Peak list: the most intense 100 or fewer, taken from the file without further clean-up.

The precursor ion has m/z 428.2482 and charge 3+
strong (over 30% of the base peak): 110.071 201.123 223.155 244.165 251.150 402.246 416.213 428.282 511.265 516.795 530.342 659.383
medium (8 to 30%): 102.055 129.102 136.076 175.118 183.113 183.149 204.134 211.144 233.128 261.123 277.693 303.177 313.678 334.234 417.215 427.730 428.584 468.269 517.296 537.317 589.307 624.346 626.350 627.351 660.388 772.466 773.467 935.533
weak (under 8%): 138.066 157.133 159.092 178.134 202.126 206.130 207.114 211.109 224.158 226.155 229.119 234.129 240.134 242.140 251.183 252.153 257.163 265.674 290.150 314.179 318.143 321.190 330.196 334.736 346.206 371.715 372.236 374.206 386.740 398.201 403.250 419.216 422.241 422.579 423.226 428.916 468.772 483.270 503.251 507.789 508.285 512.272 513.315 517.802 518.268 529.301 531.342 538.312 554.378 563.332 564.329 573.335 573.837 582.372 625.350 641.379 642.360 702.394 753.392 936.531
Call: HLPYIEKVQR
Confidence in the match: 0.99
Modifications: none
Protein: Glycosyl hydrolase family 98 putative carbohydrate-binding module domain-containing protein (Amuc_0026, B2UL84)
Neutral mass: 1281.723 Da
Peak annotations:
- 102.055: immonium E
- 110.071: immonium H
- 136.076: immonium Y
- 175.118: y1
- 183.149: internal LP-CO
- 211.144: internal LP
- 223.155: a2
- 224.158: a2 13C
- 233.128: internal PY-CO
- 234.129: internal PY-CO 13C
- 251.150: b2
- 252.153: b2 13C
- 257.163: y4-NH3²⁺
- 261.123: internal PY
- 265.674: y4²⁺
- 303.177: y2
- 321.190: y5-H2O²⁺
- 330.196: y5²⁺
- 374.206: internal LPY
- 386.740: y6²⁺
- 402.246: y3
- 403.250: y3 13C
- 422.241: parent-H2O³⁺
- 422.579: parent-H2O³⁺ 13C
- 468.269: y7²⁺
- 468.772: y7²⁺ 13C
- 483.270: a4
- 503.251: internal PYIE
- 507.789: y8-H2O²⁺
- 508.285: y8-NH3²⁺
- 511.265: b4
- 512.272: b4 13C
- 513.315: y4-NH3
- 516.795: y8²⁺
- 517.296: y8²⁺ 13C
- 517.802: y8²⁺ 13C2
- 530.342: y4
- 531.342: y4 13C
- 573.335: y9²⁺
- 573.837: y9²⁺ 13C
- 624.346: b5
- 625.350: b5 13C
- 642.360: y5-NH3
- 659.383: y5
- 660.388: y5 13C
- 753.392: b6
- 772.466: y6
- 773.467: y6 13C
- 935.533: y7
- 936.531: y7 13C
Another precursor seems to contribute: SRKPIIAANWK/3 at m/z 428.59, with b3 372.236, y4 518.268, b5 582.372, y5 589.307, y6 702.394

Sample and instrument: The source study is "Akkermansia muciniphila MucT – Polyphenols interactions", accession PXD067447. Sample organism: Akkermansia muciniphila ATCC BAA-835. Experimental condition: strain: MucT (ATCC BAA-835); material: cells; medium: basal medium; treatment: vehicle control; time: 21 h. Digestion of the proteins employed trypsin. Spectra were recorded on Orbitrap Exploris 480 using HCD fragmentation.